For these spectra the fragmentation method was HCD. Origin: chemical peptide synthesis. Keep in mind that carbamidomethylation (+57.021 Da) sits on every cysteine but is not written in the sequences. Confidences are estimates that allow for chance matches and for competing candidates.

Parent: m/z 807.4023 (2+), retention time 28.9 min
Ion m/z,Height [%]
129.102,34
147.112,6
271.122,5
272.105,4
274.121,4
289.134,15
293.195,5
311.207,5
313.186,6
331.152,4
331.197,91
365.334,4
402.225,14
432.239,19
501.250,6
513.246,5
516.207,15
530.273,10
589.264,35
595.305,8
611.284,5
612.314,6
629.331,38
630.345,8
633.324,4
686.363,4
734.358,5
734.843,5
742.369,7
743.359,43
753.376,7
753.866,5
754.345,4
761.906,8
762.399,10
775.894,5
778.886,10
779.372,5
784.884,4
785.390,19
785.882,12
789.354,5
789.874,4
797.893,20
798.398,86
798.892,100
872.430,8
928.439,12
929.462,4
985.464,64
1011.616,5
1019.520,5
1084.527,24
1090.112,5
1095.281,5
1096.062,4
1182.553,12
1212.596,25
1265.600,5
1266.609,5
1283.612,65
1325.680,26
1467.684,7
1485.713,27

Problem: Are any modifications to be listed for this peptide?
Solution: No, none.

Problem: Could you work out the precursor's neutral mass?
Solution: The calculation (m/z − 1.00728) × 2 returns 1612.790 Da.

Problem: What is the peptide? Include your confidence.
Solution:
1. KCIQVGGEFYTPSK: confident

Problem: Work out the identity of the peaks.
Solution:
  147.11 y1
  331.20 y3
  432.24 y4
  595.31 y5
  742.37 y6
  928.44 y8
  985.46 y9
  1084.53 y10
  1212.60 y11
  1325.68 y12
  1485.71 y13
  743.36 y13^2+
  289.13 b2
  530.27 b4
  686.36 b6
  872.43 b8
  1182.55 b10
  1283.61 b11
  1467.68 b13
  734.36 b13^2+
  129.10 y1-18
  313.19 y3-18
  734.84 y13-17^2+
  271.12 b2-18
  272.11 b2-17
  513.25 b4-17
  612.31 b5-17
  501.25 b9-18^2+
  1265.60 b11-18
  798.40 prec-18^2+
  798.89 prec-17^2+
  274.12 internal CI
  1266.61 b11-18 M+1

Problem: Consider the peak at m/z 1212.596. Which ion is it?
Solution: What appears at m/z 1212.596 is y11, namely the last 11 residues (QVGGEFYTPSK), charge 1+.